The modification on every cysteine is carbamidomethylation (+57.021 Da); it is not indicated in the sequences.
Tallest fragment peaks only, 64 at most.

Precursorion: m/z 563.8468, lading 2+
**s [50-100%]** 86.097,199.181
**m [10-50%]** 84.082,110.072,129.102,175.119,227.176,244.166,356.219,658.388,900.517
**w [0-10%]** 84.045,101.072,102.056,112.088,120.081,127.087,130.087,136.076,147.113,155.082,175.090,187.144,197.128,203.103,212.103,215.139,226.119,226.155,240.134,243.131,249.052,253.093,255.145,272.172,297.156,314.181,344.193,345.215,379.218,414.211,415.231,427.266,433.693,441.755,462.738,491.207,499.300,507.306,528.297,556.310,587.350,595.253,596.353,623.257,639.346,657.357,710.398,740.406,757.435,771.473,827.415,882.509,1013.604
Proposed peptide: IIEIANKTPK 99%
Chemical formula: C51H91N13O15; Calculated monoisotopic mass: 1125.6758 Da; Matched intensity: 66%; Species: Homo sapiens; Order not shown by the fragments: N6-K7
Labelled peaks:
m/z 147.113: y1
m/z 244.166: y2
m/z 345.215: y3
m/z 587.350: y5
m/z 658.388: y6
m/z 771.473: y7
m/z 900.517: y8
m/z 1013.604: y9
m/z 507.306: y9²⁺
m/z 227.176: b2
m/z 356.219: b3
m/z 129.102: y1-H2O
m/z 130.087: y1-NH3
m/z 226.155: y2-H2O
m/z 882.509: y8-H2O
m/z 441.755: y8-H2O²⁺
m/z 199.181: a2
m/z 314.181: int ANK
m/z 344.193: int NKT
m/z 415.231: int ANKT
m/z 427.266: int IANK
m/z 84.045: immonium E-H2O
m/z 84.082: immonium K-NH3
m/z 86.097: immonium L/I
m/z 102.056: immonium E

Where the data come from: Taxonomy: Homo sapiens. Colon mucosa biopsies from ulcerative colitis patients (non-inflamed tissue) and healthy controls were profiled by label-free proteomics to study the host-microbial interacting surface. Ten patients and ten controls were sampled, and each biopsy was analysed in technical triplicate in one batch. Sample details: material: colon mucosa biopsy (sigmoid); clinical group: ulcerative colitis (non-inflamed tissue); method: nanoLC C18, Q Exactive Plus, positive DDA, label-free. For digestion, trypsin was used. Fragmentation method: HCD.